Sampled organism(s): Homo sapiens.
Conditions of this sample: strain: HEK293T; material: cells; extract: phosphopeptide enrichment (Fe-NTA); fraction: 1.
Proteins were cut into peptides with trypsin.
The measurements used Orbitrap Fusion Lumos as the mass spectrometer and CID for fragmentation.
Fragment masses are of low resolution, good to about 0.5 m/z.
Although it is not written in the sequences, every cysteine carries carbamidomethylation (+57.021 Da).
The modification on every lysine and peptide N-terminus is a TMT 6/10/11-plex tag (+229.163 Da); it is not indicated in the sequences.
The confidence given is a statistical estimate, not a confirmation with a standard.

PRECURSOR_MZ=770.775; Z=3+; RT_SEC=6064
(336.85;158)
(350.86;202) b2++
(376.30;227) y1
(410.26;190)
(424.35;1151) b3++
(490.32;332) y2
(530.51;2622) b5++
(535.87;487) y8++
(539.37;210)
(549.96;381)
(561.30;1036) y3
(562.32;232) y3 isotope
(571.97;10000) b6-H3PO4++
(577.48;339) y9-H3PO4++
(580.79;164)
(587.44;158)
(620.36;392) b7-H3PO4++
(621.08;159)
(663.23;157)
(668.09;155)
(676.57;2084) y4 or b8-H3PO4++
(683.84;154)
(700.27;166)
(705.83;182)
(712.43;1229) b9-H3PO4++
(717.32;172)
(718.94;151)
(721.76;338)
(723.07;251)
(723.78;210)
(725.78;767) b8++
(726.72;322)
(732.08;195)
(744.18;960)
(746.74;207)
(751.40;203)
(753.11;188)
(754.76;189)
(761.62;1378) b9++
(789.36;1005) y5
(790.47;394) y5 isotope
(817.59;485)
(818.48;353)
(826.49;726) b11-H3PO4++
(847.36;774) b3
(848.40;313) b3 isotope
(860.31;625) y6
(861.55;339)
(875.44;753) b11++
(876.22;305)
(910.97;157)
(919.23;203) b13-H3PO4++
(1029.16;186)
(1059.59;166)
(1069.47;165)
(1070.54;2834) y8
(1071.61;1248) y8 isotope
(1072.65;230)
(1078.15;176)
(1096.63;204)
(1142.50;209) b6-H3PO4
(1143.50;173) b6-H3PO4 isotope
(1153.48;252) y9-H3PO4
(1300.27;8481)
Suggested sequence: KLFPDT(ph)PLALDANK (0.99)
Formula: C95[13C]12H176N20[15N]3O30P
Monoisotopic mass: 2309.3005 Da
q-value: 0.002
Protein: Interleukin enhancer-binding factor 3 (ILF3, Q12906)
Organism: Homo sapiens
Neutral mass: 2309.303 Da
Specificity: one end was not made by the enzyme
Residues the ladder does not order: K1-L2, P4-D5, P7-L8, L10-D11